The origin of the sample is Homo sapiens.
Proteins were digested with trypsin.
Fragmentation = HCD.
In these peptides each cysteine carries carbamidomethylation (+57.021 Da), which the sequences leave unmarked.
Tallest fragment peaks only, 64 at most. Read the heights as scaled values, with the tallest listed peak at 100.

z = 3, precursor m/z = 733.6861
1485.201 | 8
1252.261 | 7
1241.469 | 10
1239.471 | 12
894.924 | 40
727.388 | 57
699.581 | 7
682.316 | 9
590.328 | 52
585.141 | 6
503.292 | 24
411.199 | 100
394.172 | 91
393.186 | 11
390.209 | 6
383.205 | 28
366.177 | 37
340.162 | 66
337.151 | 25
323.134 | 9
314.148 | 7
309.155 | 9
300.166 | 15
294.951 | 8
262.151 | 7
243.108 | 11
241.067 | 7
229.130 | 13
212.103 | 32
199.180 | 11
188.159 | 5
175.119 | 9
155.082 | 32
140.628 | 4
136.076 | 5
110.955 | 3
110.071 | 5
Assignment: PGGQAPSSPSYENSLHSLQSR (confident)
Modified residues: none | Theoretical neutral mass: 2198.0352 Da | Bond coverage: 11 of 20 | From protein: Transcription factor 12 (TCF12, Q99081) | Protein positions: 379-399 | Measured neutral mass: 2198.036 Da
Fragment ions: 411.199 (b5+), 394.172 (b5-NH3+), 340.162 (b4+), 727.388 (y6+), 590.328 (y5+), 894.924 (y16++), 155.082 (b2+), 212.103 (b3+), 383.205 (a5+), 503.292 (y4+), 393.186 (b5-H2O+), 243.108 (GGQ internal), 175.119 (y1+), 682.316 (b8+), 323.134 (b4-NH3+), 262.151 (y2+), 314.148 (GGQA internal), 390.209 (y3+), 136.076 (immonium Y), 110.071 (immonium H)